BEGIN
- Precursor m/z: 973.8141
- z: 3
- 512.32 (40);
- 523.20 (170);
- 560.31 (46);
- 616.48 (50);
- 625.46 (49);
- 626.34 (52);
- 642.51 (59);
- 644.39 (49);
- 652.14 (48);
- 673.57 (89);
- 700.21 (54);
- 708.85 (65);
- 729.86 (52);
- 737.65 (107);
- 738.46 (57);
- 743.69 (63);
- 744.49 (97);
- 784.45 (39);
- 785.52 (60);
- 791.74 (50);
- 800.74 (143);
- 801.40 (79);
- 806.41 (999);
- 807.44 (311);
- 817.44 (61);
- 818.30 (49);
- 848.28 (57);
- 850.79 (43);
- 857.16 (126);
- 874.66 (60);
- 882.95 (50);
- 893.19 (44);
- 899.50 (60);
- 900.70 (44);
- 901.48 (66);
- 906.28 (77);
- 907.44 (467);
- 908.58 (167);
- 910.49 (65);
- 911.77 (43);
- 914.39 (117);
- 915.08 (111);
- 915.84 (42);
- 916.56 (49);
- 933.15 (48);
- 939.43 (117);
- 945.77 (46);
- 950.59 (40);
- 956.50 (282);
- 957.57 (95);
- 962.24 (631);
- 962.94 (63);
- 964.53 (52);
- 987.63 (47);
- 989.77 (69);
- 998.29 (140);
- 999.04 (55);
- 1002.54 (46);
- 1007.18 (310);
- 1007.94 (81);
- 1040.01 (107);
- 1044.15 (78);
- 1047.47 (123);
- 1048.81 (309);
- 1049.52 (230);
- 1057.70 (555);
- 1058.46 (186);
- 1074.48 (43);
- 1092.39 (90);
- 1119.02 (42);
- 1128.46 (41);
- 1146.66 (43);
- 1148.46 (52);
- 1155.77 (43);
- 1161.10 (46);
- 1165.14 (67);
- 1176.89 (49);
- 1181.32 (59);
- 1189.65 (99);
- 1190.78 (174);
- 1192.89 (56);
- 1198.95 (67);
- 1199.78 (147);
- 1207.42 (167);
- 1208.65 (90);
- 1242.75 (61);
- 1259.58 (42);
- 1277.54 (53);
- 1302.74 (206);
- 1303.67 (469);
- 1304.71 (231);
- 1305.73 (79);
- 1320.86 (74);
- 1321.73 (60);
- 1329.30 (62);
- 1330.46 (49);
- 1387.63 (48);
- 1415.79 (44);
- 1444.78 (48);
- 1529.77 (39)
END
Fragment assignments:
| m/z | ion |
|---|---|
| 523.20 | y5+ |
| 806.41 | y8+ +PSV |
| 907.44 | y9+ +T |
| 1092.39 | y11+ +NA |
| 1207.42 | y12+ +D |
| 1002.54 | y20++ |
| 1259.58 | b12+ |
| 1387.63 | b14+ +AG |
| 800.74 | b16++ +VL |
| 857.16 | b17++ +L |
| 914.39 | b18++ +D |
| 1007.18 | b20++ +NA |
| 1057.70 | b21++ +T |
| 1074.48 | y11-H2O+ |
| 1303.67 | y13-NH3+ |
| 1302.74 | y13-H2O+ or a13+ |
| 807.44 | y8+ M+1 |
| 908.58 | y9+ M+1 |
| 1304.71 | y13-NH3+ M+1 |
Potential peptides:
1. ANSPESSDKPFVAGVLLDNATPSVSSSSR: secure, 99%
Mods: none | Chemical formula: C123H199N35O47 | Calculated monoisotopic mass: 2918.4258 Da | Precursor mass error: -1.8 ppm | Intensity explained: 42% | Bonds covered: 9 of 28 | Protein match: Transmembrane protein 63B (CGI_10019444, K1R6C7) | Residues: 1061-1089 | Precursor neutral mass: 2918.420 Da

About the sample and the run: organism=Magallana gigas. Recorded for this sample: material: gill mitochondria; extract: phosphoprotein-enriched mitochondrial proteins. The digest was prepared with trypsin. Low-resolution MS/MS; allow 0.5 m/z on fragment masses.